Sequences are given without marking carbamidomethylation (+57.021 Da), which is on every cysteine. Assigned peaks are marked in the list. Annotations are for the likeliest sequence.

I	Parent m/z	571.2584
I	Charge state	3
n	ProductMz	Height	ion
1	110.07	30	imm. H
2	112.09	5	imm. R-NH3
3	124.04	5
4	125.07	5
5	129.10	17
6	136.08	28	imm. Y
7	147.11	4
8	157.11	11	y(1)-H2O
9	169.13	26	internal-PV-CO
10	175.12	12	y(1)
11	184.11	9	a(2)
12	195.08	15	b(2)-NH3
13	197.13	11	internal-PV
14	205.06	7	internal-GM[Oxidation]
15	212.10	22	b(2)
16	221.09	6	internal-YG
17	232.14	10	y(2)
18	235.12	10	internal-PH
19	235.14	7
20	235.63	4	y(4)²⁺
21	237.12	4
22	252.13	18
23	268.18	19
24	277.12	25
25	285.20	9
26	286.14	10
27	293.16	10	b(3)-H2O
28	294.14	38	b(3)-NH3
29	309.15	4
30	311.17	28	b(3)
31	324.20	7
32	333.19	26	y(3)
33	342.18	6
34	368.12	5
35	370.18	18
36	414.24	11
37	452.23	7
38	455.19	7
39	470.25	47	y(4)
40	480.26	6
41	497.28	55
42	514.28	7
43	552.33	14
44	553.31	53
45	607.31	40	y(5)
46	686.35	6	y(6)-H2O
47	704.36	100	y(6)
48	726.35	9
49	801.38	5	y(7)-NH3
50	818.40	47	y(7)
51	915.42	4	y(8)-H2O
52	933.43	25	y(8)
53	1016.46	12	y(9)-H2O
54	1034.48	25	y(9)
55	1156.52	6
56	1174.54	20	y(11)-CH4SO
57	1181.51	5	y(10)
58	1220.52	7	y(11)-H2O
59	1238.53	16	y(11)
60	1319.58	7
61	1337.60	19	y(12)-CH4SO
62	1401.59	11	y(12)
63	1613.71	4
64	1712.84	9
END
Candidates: {"NPVYGM[Oxidation]TN[Deamidated]NPHHTGR": "98%"}
Share of listed intensity explained: 66% | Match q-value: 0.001 | Neutral mass: 1710.753 Da

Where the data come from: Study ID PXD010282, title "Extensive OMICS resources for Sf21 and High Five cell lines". Species in the dataset: Spodoptera frugiperda and Trichoplusia ni. Recorded for this sample: strain: Sf21; material: cells; extract: tryptic peptides, high pH reversed-phase prefractionated; method: MaxQuant Andromeda peak list, HCD FTMS. For digestion, trypsin was used. Fragment peaks have been charge-reduced to 1+ wherever their charge could be determined.